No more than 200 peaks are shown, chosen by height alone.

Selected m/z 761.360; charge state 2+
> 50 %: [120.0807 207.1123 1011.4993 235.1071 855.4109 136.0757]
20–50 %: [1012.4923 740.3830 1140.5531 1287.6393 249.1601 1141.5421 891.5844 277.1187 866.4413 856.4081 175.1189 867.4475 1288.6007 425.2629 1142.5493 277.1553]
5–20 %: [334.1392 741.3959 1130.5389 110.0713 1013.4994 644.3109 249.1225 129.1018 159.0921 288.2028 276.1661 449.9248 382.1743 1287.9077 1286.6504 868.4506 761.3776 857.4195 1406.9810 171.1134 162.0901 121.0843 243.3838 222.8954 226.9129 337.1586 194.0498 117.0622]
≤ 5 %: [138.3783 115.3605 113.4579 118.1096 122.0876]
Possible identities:
1. SFFEGVDWEHIR (confidence 99%)
Modifications: none | Formula: C71H96N18O20 | Monoisotopic mass: 1520.7048 Da | Backbone bonds with an ion: 8 of 11 | Order not fixed by the main ion series: S1-F2, G5-V6, W8-E9
Fragment assignments: Imm-F 120.0807, a2 207.1123, y8 1011.4993, b2 235.1071, y6 855.4109, y5 740.3830, y9 1140.5531, internal-FE 277.1187, y6+i 856.4081, y1 175.1189, y3 425.2629, internal-FEG 334.1392, Imm-H 110.0713, y10^2 644.3109, internal-FE-CO 249.1225, Imm-W 159.0921, y2 288.2028, b3 382.1743, Imm-F+i 121.0843

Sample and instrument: This sample is of Homo sapiens origin. Sample details: material: cells; extract: EGFR immunoprecipitate; method: AP-MS, Q Exactive. Dissociation method: HCD.